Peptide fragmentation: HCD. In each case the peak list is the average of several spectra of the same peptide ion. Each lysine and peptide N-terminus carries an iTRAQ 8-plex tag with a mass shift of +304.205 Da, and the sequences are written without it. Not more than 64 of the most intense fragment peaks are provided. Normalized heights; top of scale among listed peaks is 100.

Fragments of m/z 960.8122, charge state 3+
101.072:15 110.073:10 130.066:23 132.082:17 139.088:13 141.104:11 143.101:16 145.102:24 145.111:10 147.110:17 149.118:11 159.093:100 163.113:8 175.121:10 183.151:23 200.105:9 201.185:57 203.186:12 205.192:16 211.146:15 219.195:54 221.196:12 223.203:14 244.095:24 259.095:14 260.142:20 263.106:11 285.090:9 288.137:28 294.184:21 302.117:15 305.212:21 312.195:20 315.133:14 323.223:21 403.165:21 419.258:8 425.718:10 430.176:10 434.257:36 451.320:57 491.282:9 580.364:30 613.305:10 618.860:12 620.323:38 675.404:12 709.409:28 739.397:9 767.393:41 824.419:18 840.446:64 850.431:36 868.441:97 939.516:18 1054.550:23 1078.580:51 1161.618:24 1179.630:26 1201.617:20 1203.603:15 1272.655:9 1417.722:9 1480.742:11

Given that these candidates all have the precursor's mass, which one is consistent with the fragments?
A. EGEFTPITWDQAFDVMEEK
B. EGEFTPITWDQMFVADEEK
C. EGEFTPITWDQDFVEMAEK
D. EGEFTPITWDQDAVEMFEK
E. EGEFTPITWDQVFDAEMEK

Pick A, EGEFTPITWDQAFDVMEEK.

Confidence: very high
Ions assigned: 159.09: imm. W; 868.44: b5; 840.45: y4; 451.32: y1; 1078.58: b7; 767.39: b4; 620.32: b3; 434.26: b1; 850.43: b5-H2O; 580.36: y2; 288.14: internal TW; 709.41: y3; 1179.63: b8; 1161.62: b8-H2O; 244.10: internal DQ; 1054.55: y6; 183.15: internal PI-CO; 305.21: intact tag; 403.17: internal TWD; 294.18: internal TPI-H2O; 1201.62: y7; 260.14: internal TW-CO; 312.20: internal TPI; 939.52: y5; 101.07: imm. Q; 302.12: internal WD; 211.15: internal PI; 259.10: internal EE; 315.13: internal DQA; 263.11: internal FD; 1480.74: b10; 613.31: internal PITWD; 430.18: internal WDQ; 1272.66: y8; 491.28: b2; 200.11: internal QA; 739.40: a4